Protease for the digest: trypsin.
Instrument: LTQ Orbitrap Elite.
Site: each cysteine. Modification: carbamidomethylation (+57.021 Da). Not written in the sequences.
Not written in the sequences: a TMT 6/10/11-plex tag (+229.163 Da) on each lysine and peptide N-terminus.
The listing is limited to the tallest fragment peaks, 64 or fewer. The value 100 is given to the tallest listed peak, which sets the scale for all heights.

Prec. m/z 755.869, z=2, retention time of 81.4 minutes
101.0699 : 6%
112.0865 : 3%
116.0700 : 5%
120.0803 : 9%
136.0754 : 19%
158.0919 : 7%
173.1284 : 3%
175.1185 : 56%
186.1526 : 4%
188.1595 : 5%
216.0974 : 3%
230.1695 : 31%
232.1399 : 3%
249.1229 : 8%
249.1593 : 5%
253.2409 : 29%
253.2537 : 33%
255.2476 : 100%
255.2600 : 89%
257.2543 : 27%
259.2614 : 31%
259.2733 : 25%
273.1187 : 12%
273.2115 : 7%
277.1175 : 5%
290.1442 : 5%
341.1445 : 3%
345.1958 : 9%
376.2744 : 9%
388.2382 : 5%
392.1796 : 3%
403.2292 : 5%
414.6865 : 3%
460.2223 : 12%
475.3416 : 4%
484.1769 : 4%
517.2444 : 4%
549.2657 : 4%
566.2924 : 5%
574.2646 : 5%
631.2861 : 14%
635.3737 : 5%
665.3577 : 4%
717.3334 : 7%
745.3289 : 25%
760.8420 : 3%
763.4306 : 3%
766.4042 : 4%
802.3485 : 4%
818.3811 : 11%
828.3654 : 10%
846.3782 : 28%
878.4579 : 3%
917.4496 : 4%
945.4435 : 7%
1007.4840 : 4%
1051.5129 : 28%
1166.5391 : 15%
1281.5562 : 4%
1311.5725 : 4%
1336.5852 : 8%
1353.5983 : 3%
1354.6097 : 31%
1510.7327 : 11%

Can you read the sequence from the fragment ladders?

The precursor ion (m/z 755.869, charge 2+) has a neutral mass of 1509.723 Da.

y series, C-terminal end first, starting from the mass of water plus a proton (19.018):
y1 175.1185: +156.1007 = R
y2 290.1442: +115.0257 = D
y3 403.2292: +113.0850 = L/I
y4 566.2924: +163.0632 = Y
y5 665.3577: +99.0653 = V
y6 766.4042: +101.0465 = T
y(n) 1051.5129: +285.1087 = a stretch of undetermined residues
y(n) 1166.5391: +115.0262 = D
What is left from the last y ion to MH+: 344.19 = D with the terminal +229.16

The b ladder begins at 1.007 (a proton) and is read from the N-terminus:
b1 345.1958: +344.1885 = D with the terminal +229.16
b2 460.2223: +115.0265 = D
b3 517.2444: +57.0221 = G
b4 574.2646: +57.0202 = G
b5 631.2861: +57.0215 = G
b6 745.3289: +114.0428 = N
b7 846.3782: +101.0493 = T
b8 945.4435: +99.0653 = V

The matching peptide is DDGGGNTVYLDR; 1509.726 Da is its calculated mass. Note that the steps do not separate L from I.

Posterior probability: 99%
Assigned peaks: 112.0865 -> R-NH3 immonium; 136.0754 -> Y immonium; 158.0919 -> y1-NH3; 175.1185 -> y1; 230.1695 -> whole tag; 273.1187 -> y2-NH3; 290.1442 -> y2; 345.1958 -> b1; 392.1796 -> internal-YLD; 403.2292 -> y3; 460.2223 -> b2; 517.2444 -> b3; 549.2657 -> y4-NH3; 566.2924 -> y4; 574.2646 -> b4; 631.2861 -> b5; 665.3577 -> y5; 717.3334 -> a6; 745.3289 -> b6; 766.4042 -> y6; 818.3811 -> a7; 828.3654 -> b7-H2O; 846.3782 -> b7; 917.4496 -> a8; 945.4435 -> b8; 1051.5129 -> y10; 1166.5391 -> y11; 1510.7327 -> p